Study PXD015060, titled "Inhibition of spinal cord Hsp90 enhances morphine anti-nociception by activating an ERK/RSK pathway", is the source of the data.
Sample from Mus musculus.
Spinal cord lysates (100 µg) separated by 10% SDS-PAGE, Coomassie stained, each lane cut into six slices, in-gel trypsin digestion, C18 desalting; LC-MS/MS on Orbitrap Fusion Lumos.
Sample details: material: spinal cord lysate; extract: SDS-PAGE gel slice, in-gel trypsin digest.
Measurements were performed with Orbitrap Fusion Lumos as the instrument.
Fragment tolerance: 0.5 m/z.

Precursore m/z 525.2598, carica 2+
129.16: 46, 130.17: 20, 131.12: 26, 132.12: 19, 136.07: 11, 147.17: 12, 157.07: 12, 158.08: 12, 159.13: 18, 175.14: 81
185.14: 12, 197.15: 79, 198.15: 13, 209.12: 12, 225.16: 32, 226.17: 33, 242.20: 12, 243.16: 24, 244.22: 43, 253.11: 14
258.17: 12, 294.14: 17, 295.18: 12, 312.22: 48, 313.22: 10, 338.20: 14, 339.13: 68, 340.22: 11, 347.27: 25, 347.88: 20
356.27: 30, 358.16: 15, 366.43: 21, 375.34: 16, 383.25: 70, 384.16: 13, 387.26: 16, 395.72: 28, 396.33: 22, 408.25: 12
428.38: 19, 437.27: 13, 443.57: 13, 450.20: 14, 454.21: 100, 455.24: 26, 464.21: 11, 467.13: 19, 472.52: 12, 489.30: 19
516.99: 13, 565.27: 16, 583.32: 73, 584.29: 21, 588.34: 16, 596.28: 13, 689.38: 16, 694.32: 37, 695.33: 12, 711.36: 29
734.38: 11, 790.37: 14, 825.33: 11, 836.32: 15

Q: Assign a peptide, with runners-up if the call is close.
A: (-17.03)-QINQEAAHR
Match probability: 0.99

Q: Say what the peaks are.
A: y1 175.14 | y2 312.22 | y3 383.25 | y4 454.21 | y5 583.32 | y6 711.36 | y6++ 356.27 | y7 825.33 | b2 225.16 | b3 339.13 | b5 596.28 | y1-NH3 158.08 | y2-H2O 294.14 | y4-NH3 437.27 | y5-H2O 565.27 | b4-NH3 450.20 | a2 197.15 | y3 13C 384.16 | y4 13C 455.24 | y5 13C 584.29

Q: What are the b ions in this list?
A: b2, b3 and b5.